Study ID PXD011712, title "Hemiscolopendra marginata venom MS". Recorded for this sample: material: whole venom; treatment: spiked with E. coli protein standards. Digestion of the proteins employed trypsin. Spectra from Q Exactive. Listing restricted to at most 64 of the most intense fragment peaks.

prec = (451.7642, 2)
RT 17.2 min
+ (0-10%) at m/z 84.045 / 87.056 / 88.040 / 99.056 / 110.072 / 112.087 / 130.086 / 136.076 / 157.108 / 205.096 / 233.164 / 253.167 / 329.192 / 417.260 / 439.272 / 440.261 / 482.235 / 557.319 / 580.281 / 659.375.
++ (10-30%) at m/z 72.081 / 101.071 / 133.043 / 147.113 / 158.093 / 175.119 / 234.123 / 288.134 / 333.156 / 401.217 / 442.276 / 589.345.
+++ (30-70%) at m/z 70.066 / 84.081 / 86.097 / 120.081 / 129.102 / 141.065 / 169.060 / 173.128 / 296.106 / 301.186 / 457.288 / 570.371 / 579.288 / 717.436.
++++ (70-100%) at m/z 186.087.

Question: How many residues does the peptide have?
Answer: It has 8 residues.

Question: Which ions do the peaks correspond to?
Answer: y1 at 147.11, y3 at 301.19, y4 at 457.29, y5 at 570.37, y6 at 717.44, b2 at 186.09, b3 at 333.16, y1-H2O at 129.10, y1-NH3 at 130.09, y4-NH3 at 440.26, b2-NH3 at 169.06, a2 at 158.09, internal-FIR at 417.26, imm P at 70.07, imm K-NH3 at 84.08, imm L/I at 86.10, imm N at 87.06, imm R-NH3 at 112.09, imm F at 120.08

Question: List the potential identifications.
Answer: ANFIRPGK (99%)

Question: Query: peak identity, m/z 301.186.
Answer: m/z 301.186: y3, the last 3 residues (PGK), charge 1+.